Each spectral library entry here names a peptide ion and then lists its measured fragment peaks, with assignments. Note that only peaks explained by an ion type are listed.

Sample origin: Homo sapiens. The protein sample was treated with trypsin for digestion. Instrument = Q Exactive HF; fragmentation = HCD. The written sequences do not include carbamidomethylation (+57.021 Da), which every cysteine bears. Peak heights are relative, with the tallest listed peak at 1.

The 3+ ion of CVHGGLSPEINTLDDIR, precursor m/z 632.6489
- 110.072 | 0.176 [immonium H]
- 112.087 | 0.174 [immonium R-17]
- 157.108 | 0.286 [y(1)-18]
- 158.093 | 0.160 [y(1)-17]
- 175.119 | 0.808 [y(1)]
- 288.203 | 1.000 [y(2)]
- 397.166 | 0.135 [b(3)]
- 403.229 | 0.139 [y(3)]
- 404.692 | 0.097 [b(8)(2+)]
- 511.207 | 0.079 [b(5)]
- 518.257 | 0.270 [y(4)]
- 693.313 | 0.380 [b(7)-18]
- 711.323 | 0.418 [b(7)]
- 732.389 | 0.274 [y(6)]
- 828.423 | 0.135 [y(7)-18]
- 829.409 | 0.246 [y(7)-17]
- 846.429 | 0.496 [y(7)]
- 937.418 | 0.532 [b(9)]
- 942.493 | 0.080 [y(8)-17]
- 1050.493 | 0.074 [b(10)]
Confidence: 99%

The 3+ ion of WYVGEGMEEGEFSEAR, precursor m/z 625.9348
- 120.081 | 1.000 [immonium F]
- 136.076 | 0.602 [immonium Y]
- 158.093 | 0.099 [y(1)-17]
- 159.092 | 0.366 [immonium W]
- 175.119 | 0.578 [y(1)]
- 246.156 | 0.443 [y(2)]
- 322.155 | 0.216 [a(2)]
- 350.150 | 0.174 [b(2)]
- 375.196 | 0.154 [y(3)]
- 462.230 | 0.554 [y(4)]
- 609.298 | 0.634 [y(5)]
- 738.337 | 0.137 [y(6)]
- 795.361 | 0.560 [y(7)]
- 924.401 | 0.203 [y(8)]
Confidence: 99%